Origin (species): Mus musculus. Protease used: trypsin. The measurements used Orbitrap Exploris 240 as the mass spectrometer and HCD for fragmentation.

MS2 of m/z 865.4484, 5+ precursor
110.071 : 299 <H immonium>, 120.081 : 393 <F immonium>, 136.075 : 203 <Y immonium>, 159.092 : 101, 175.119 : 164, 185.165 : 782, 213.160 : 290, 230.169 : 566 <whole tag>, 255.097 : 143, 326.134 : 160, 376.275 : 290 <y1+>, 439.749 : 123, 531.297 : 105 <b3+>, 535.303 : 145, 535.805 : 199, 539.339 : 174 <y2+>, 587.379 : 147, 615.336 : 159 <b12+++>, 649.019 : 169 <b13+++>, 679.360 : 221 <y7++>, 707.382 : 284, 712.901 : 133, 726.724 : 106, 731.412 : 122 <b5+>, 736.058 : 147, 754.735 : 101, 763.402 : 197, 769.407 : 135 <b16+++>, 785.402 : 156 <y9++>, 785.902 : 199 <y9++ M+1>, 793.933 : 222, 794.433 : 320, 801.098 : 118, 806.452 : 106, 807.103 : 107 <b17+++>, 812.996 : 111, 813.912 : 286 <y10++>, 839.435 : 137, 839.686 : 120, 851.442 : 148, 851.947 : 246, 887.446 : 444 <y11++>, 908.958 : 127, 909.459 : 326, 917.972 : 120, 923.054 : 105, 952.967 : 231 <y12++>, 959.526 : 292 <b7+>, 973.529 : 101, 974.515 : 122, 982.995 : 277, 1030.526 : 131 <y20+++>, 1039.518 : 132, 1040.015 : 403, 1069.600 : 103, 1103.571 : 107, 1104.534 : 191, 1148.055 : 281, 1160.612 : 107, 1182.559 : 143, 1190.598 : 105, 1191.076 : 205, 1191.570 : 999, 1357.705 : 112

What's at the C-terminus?
Residue: lysine (K).

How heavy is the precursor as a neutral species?
4322.206 Da, which is the difference m/z − 1.00728 multiplied by 5.

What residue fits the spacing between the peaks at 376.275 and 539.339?
The observed gap, 163.064, agrees with the residue mass of tyrosine (Y), 163.063.

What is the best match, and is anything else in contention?
[+229.1629]-TAELSLDQFHDK[+229.1629]TPYTIMFGPDK[+229.1629]C[+57.0215]GEDYK[+229.1629]
ID confidence: 99%

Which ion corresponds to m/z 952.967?
Peak at m/z 952.967, assigned y12++: the last 12 residues (MFGPDKCGEDYK), charge 2+.

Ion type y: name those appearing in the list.
y1, y2, y7, y9, y10, y11, y12 and y20.